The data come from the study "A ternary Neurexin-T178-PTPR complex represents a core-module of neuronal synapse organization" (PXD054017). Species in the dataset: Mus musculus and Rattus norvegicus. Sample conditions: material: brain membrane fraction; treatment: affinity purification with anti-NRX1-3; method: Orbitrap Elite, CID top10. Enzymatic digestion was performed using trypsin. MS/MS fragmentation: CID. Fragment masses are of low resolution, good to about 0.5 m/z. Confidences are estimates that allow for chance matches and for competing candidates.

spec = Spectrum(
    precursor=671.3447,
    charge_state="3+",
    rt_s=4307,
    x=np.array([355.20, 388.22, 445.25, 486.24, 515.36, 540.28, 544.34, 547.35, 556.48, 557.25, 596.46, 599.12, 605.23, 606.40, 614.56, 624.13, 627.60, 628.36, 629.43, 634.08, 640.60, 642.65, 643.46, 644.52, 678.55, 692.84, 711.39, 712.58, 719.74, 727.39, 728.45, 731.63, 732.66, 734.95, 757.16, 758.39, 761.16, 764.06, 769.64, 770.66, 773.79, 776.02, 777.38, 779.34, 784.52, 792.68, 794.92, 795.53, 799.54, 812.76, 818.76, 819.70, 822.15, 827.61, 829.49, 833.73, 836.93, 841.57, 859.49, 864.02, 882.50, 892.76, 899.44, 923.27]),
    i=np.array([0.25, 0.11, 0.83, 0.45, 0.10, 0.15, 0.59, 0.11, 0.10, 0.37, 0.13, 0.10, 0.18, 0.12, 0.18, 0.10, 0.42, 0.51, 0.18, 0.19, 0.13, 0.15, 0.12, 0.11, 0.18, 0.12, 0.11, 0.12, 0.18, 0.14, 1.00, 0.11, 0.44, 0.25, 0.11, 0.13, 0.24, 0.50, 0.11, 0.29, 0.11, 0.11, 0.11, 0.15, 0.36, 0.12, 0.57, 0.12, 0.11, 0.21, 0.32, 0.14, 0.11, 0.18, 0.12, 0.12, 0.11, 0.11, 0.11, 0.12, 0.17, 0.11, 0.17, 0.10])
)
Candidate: [Formyl]-VLNMAAENDANIAIVGNVR (90%)
Molecular formula: C84H142N26O29S
Share of listed intensity explained: 44%
Bond coverage: 10 of 18
Order not shown by the fragments: V1-N3, E7-N11, N17-R19
Peaks accounted for:
728.45: y7
445.25: y4
544.34: y5
628.36: b6 or y12²⁺
764.06: y15²⁺
486.24: b4
557.25: b5
784.52: b15²⁺
355.20: b3
734.95: b14²⁺
678.55: b13²⁺
540.28: b5-NH3
692.84: y13²⁺
829.49: y16²⁺
388.22: y3
711.39: y7-NH3
841.57: y8